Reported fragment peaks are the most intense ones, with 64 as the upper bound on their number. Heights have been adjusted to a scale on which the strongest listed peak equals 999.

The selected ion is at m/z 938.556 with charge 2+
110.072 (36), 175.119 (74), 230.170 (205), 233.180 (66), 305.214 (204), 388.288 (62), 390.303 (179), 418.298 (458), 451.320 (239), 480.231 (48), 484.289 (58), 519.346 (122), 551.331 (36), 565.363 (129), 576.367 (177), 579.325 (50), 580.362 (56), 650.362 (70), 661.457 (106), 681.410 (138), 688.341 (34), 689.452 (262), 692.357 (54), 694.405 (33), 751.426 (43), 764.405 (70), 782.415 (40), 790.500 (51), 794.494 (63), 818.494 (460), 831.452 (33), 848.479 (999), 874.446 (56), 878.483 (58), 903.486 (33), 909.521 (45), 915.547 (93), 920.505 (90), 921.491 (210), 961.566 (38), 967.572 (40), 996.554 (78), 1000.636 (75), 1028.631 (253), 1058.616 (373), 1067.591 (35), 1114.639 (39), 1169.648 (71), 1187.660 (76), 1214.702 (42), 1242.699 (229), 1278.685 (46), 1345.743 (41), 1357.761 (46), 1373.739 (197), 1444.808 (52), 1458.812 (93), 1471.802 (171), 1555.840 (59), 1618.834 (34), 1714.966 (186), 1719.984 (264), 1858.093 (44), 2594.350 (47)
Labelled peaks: 305.214: intact tag | 390.303: a1+ | 418.298: b1+ | 451.320: y1+ | 519.346: b2+ | 565.363: y2+ | 576.367: b3+ | 661.457: a4+ | 689.452: b4+ | 694.405: y3+ | 751.426: y4+ | 790.500: a5+ | 818.494: b5+ | 831.452: y5-NH3+ | 848.479: y5+ | 915.547: b6+ | 961.566: y6+ | 1000.636: a7+ | 1028.631: b7+ | 1058.616: y7+ | 1169.648: y8-H2O+ | 1187.660: y8+ | 1357.761: y10+ | 1458.812: y11+
Hits:
* (tmtpro)-ITGIEPLPGENK(tmtpro)	99%
Formula: C72[13C]14H144N16[15N]4O25
Calculated mass: 1875.0963 Da
Cleavages seen: 11 of 11
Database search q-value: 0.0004
Source protein: WD repeat-containing protein 44 (WDR44, A0A9F5IXM8)
Protein's organism: Python bivittatus
Precursor neutral mass: 1875.097 Da
Order not shown by the fragments: none

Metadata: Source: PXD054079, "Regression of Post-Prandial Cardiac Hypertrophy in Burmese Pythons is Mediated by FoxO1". Sample species: Python bivittatus. The sample: material: heart ventricle tissue; mixed: pooled feeding timepoints (TMT multiplex). The digest was prepared with trypsin. The spectra were recorded on Q Exactive HF-X. Note that fragments of known charge are reported as if singly charged.